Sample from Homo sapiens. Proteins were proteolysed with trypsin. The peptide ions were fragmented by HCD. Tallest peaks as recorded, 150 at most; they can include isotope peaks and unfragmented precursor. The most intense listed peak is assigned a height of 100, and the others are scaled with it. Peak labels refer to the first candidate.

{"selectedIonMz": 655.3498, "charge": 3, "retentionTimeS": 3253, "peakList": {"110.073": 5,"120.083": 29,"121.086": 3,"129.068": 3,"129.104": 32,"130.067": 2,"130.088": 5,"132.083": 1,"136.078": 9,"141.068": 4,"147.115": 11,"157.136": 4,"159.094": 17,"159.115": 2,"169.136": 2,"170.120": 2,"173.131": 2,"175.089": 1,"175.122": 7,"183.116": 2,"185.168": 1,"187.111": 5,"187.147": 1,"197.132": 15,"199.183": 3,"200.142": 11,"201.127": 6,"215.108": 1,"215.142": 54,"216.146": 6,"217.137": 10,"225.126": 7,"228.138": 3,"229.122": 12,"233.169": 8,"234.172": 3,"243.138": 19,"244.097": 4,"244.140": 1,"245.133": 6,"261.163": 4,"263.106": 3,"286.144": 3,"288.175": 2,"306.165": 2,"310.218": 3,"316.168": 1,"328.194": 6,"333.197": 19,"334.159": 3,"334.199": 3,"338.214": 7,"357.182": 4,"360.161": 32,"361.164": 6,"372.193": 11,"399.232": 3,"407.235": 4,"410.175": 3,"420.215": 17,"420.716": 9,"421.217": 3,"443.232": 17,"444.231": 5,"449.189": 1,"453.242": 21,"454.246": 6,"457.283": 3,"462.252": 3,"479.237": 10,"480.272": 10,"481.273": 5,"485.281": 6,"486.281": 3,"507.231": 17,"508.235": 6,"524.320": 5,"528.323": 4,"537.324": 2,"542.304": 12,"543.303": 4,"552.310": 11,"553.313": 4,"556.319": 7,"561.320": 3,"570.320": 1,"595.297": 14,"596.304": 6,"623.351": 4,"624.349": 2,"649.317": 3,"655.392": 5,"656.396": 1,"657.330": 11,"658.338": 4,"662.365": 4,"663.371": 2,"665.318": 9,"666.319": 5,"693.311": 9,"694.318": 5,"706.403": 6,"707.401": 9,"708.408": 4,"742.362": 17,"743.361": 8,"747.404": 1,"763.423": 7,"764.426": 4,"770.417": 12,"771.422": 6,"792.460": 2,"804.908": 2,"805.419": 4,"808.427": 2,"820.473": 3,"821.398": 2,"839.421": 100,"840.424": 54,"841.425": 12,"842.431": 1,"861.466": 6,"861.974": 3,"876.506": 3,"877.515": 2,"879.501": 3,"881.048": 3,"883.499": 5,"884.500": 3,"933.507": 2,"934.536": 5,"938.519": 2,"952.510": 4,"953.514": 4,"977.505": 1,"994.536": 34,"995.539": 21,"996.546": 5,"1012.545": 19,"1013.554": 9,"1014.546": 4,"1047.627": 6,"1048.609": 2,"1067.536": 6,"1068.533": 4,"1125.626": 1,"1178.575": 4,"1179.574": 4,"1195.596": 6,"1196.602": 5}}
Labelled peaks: y1 +K at 147.115, y2 +W at 333.197, y3 +F at 480.272, y4 +D at 595.297, y5 +F at 742.362, y6 +P at 839.421, y6++ at 420.215, y7 +I at 952.510, y8 +D at 1067.536, y9 +Q at 1195.596, y12++ +VAK at 747.404, y14++ +LD at 861.466, b2 +EL at 243.138, b5 +LDV at 570.320, b9 at 1012.545, b10 +I at 1125.626, y1-H2O at 129.104, y1-NH3 at 130.088, y2-NH3 at 316.168, y9-NH3 at 1178.575, b2-H2O at 225.126, b3-H2O at 338.214, b4-H2O at 453.242, b5-H2O at 552.310, b6-H2O at 623.351, b8-H2O at 879.501, b9-H2O at 994.536, a2 at 215.142, int DV-CO at 187.111, int AK at 200.142, int LD-CO at 201.127, int DV at 215.108, int PF-CO at 217.137, int LD at 229.122, int QD at 244.097, int PF at 245.133, int FD at 263.106, int DVA at 286.144, int FW-CO at 306.165, int LDV at 328.194, int FW at 334.159, int QDI at 357.182, int PFD at 360.161, int KQD at 372.193, int LDVA at 399.232, int FDF at 410.175, int AKQD at 443.232, int DFW at 449.189, int KQDI at 485.281, int PFDF at 507.231, int PFDFW at 693.311, imm(F) at 120.083, imm(W) at 159.094, imm(F) M+1 at 121.086, a2 M+1 at 216.146, b2 M+1 at 244.140, y2 M+1 at 334.199, int PFD M+1 at 361.164, y6++ M+1 at 420.716, y6++ M+2 at 421.217, int AKQD M+1 at 444.231, b4-H2O M+1 at 454.246, y3 M+1 at 481.273, int KQDI M+1 at 486.281, int PFDF M+1 at 508.235, b5-H2O M+1 at 553.313, y4 M+1 at 596.304, b6-H2O M+1 at 624.349, int PFDFW M+1 at 694.318, y5 M+1 at 743.361, y6 M+1 at 840.424, y6 M+2 at 841.425, y6 M+3 at 842.431, y14++ M+1 at 861.974, y7 M+1 at 953.514, b9-H2O M+1 at 995.539, b9-H2O M+2 at 996.546, b9 M+1 at 1013.554, y8 M+1 at 1068.533, y9-NH3 M+1 at 1179.574, y9 M+1 at 1196.602
Best candidate: ELLDVAKQDIPFDFWK
Assignment confidence: confident, 99%
Formula: C94H138N20O26
Theoretical neutral mass: 1963.0091 Da
Explained intensity: 75%
Backbone bonds with an ion: 12 of 15
Source protein: Ectonucleoside triphosphate diphosphohydrolase 6 (ENTPD6, O75354)
Location: 158-173
Neutral mass: 1963.028 Da
Order taken from the database: E1-L2, L3-D4, A6-K7